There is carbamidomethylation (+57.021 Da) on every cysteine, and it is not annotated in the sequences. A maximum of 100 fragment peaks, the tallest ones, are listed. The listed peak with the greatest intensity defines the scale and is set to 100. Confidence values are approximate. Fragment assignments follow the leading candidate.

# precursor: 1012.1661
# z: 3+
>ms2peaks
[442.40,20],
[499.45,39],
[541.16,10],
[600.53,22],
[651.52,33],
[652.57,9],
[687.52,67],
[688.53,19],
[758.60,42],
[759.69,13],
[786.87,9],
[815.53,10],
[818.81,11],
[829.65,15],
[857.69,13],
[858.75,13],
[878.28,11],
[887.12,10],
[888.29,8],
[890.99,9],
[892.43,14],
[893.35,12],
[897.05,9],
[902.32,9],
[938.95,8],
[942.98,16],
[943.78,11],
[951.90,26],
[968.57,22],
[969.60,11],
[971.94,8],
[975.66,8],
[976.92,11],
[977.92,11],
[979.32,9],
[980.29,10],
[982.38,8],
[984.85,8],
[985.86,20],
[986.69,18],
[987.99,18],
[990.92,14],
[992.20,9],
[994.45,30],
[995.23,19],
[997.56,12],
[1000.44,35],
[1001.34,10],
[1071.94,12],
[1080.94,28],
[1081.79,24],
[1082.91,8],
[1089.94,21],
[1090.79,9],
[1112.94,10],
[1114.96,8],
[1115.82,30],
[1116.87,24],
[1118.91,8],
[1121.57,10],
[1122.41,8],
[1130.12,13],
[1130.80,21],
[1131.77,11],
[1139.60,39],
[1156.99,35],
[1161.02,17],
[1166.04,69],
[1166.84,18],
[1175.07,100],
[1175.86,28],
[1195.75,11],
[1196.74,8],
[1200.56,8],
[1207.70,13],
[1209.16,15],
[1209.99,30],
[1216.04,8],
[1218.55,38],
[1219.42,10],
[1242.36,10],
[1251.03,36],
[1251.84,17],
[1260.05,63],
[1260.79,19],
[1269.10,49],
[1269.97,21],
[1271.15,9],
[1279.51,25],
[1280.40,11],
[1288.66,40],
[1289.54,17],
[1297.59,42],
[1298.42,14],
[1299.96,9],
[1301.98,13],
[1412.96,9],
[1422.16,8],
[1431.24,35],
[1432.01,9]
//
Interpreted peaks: y4 (442.40), y5 +G (499.45), y6 +T (600.53), y7 +S (687.52), y8 +A (758.60), y9 +V (857.69), y11 +EE (1115.82), y13 +SV (1301.98), y13++ (651.52), b11 (1114.96), b13 +SS (1288.66), b21++ (1089.94), b24++ +VAS (1218.55), b26++ +TG (1297.59), y7 isotope (688.53), y8 isotope (759.69), y11 isotope (1116.87), b13 isotope (1289.54)
Candidates, best first:
1. AVSSHGTIM(+15.99)TLSSWATSSVEEVASTGPGIR (good, 90%)
Chemical formula: C128H208N36O47S
Matched intensity: 26%
Bonds covered: 10 of 29
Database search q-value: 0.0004
Protein match: (S)-2-hydroxy-acid oxidase (SELMODRAFT_266585, D8QNN2)
Protein positions: 99-128

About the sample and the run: Species of origin: Selaginella moellendorffii. Experimental condition: run type: fraction series; material: green tissue; extract: native protein extract, size exclusion chromatography; fraction: SEC fraction 30. Protein cleavage by trypsin. MS/MS acquired on Orbitrap Fusion Lumos. Fragments were measured at unit resolution, so match them within 0.5 m/z.